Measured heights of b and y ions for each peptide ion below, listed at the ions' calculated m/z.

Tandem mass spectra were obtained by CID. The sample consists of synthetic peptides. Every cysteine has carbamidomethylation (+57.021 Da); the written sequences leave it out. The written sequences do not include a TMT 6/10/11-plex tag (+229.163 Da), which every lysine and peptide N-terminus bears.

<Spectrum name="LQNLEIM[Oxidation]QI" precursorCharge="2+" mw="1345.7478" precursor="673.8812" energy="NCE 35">
<mz>260.160 343.254 407.196 471.313 520.280 585.356 649.323 698.440 762.407 827.482 876.450 940.567 1004.508 1087.602 1215.661</mz>
<i>14 30 33 21 20 6 12 21 3 60 3 100 2 54 1</i>
<assignment>"y(2)" "b(1)" "y(3)" "b(2)" "y(4)" "b(3)" "y(5)" "b(4)" "y(6)" "b(5)" "y(7)" "b(6)" "y(8)" "b(7)" "b(8)"</assignment>
</Spectrum>

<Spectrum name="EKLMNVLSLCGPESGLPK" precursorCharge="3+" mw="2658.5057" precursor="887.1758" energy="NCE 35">
<mz>359.213 365.737 376.276 415.281 430.258 473.328 478.784 480.801 507.295 537.823 586.413 587.357 643.434 687.415 716.471 730.466 743.957 793.445 823.972 829.555 850.466 852.483 859.509 901.009 915.986 956.561 960.595 965.531 972.528 1009.047 1013.583 1037.557 1074.638 1094.099 1142.626 1151.157 1173.614 1286.698 1373.730 1486.814 1646.937 1703.959</mz>
<i>16 3 32 3 3 100 8 4 5 8 15 33 61 43 6 28 22 9 38 10 16 65 29 4 9 32 4 28 5 44 44 30 6 85 5 6 41 14 16 8 5 5</i>
<assignment>"b(1)" "y(5)^2" "y(1)" "b(3)^2" "y(6)^2" "y(2)" "y(7)^2" "b(4)^2" "y(8)^2" "b(5)^2" "y(3)" "b(6)^2" "y(4)" "b(8)^2" "b(2)" "y(5)" "b(9)^2" "y(13)^2" "b(10)^2" "b(3)" "y(14)^2" "b(11)^2" "y(6)" "b(12)^2" "y(15)^2" "y(7)" "b(4)" "b(13)^2" "y(16)^2" "b(14)^2" "y(8)" "b(15)^2" "b(5)" "b(16)^2" "b(17)^2" "y(17)^2" "y(9)" "y(10)" "y(11)" "y(12)" "b(10)" "b(11)"</assignment>
</Spectrum>

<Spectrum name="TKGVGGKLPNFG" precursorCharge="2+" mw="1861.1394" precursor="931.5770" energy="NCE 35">
<mz>331.218 434.203 547.287 658.437 688.476 714.979 745.497 763.505 766.472 820.527 844.566 894.061 901.587 904.545 958.609 961.567 1018.588 1117.657 1174.678 1315.866 1428.951 1531.936</mz>
<i>2 3 2 59 8 100 7 5 10 57 17 20 7 2 3 3 13 3 10 8 12 2</i>
<assignment>"b(1)" "y(4)" "y(5)" "b(7)^2" "b(2)" "b(8)^2" "b(3)" "b(9)^2" "y(11)^2" "b(10)^2" "b(4)" "b(11)^2" "b(5)" "y(6)" "b(6)" "y(7)" "y(8)" "y(9)" "y(10)" "b(7)" "b(8)" "y(11)"</assignment>
</Spectrum>